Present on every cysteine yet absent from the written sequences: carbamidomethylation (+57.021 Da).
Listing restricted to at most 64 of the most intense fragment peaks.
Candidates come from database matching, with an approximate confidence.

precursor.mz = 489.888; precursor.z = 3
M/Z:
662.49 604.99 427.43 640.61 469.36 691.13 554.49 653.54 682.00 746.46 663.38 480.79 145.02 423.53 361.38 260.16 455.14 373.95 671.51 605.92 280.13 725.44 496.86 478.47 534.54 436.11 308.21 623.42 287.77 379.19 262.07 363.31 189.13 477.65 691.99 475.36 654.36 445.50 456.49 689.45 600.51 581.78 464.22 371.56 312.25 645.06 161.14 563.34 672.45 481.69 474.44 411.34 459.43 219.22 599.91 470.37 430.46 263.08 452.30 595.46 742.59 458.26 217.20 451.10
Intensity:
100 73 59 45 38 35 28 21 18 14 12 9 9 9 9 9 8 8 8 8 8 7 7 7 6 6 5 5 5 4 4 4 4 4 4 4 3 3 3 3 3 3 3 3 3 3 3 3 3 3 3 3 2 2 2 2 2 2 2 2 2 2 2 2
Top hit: SGDTDFVGDYVHR
Reliability: 99%
Formula: C63H90N18O23
Explained intensity: 53%
Bonds covered: 9 of 12
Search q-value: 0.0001
Protein match: Uncharacterized protein (Tb10.70.3790, Q38BN8)
Species: Trypanosoma brucei
Neutral mass: 1466.642 Da
Residues the ladder does not order: D9-Y10, V11-R13
Ion assignments: 662.49 (y11^2+), 604.99 (y10^2+), 691.13 (y12^2+), 554.49 (y9^2+), 653.54 (y11-H2O^2+), 682.00 (y12-H2O^2+), 746.46 (y6), 145.02 (b2), 423.53 (y7^2+), 361.38 (b4), 260.16 (b3), 373.95 (y6^2+), 671.51 (y5-H2O), 496.86 (y8^2+), 623.42 (b6), 689.45 (y5), 411.34 (y3), 458.26 (b5-H2O)

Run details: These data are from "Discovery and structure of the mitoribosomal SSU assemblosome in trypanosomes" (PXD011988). The sample was sourced from Trypanosoma brucei brucei TREU927. The enzyme used for digestion was trypsin. The mass spectrometer was LTQ Orbitrap Elite. MS2 resolution: low (0.5 m/z tolerance).